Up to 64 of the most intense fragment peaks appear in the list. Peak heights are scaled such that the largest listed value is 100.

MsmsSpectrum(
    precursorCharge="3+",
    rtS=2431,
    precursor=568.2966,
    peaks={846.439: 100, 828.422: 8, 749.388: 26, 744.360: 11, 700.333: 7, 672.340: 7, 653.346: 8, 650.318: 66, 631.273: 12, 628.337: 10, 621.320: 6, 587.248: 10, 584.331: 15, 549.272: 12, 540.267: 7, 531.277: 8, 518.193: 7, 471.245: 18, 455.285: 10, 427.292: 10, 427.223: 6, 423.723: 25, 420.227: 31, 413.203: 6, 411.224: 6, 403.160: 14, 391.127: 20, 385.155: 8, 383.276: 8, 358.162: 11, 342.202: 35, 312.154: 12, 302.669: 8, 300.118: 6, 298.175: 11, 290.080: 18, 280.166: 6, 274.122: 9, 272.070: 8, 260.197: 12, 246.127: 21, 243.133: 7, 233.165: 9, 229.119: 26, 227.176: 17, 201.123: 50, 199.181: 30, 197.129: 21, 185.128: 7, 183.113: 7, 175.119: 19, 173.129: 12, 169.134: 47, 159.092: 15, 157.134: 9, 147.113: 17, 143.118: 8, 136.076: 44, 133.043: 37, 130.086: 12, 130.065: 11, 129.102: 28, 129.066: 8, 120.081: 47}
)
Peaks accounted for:
147.113	y1
260.197	y2
420.227	y3
549.272	y4
650.318	y5
749.388	y6
846.439	y7
423.723	y7++
227.176	b2
342.202	b3
455.285	b4
584.331	b5
744.360	b6
129.102	y1-H2O
130.086	y1-NH3
828.422	y7-H2O
672.340	y11-H2O++
199.181	a2
427.292	a4
280.166	PVT-H2O internal
298.175	PVT internal
358.162	DIE internal
391.127	TEC(+57.02) internal
471.245	LDIE internal
518.193	DIEC(+57.02) internal
587.248	PVTEC(+57.02) internal
700.333	PVTEC(+57.02)L internal
133.043	imm. C(cam)
Ranking:
1. LLDIEC(+57.02)IPVTEC(+57.02)LK - confident
Chemical formula: C74H127N17O24S2
Monoisotopic mass: 1701.8681 Da
Error: -0.1 ppm
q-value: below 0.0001
Protein: phosphoglycerate mutase (2,3-diphosphoglycerate-dependent) (EmuJ_000799500, A0A068YDW9)
Position in protein: 143-156
Order not shown by the fragments: none

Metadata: The sample was prepared from Echinococcus multilocularis. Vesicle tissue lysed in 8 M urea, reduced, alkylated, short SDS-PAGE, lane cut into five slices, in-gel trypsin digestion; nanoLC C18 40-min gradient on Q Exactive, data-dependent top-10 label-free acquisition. Sample conditions: material: metacestode vesicle tissue; method: nanoLC C18, Q Exactive, data-dependent label-free. Digest: trypsin. Precursor fragmentation: HCD.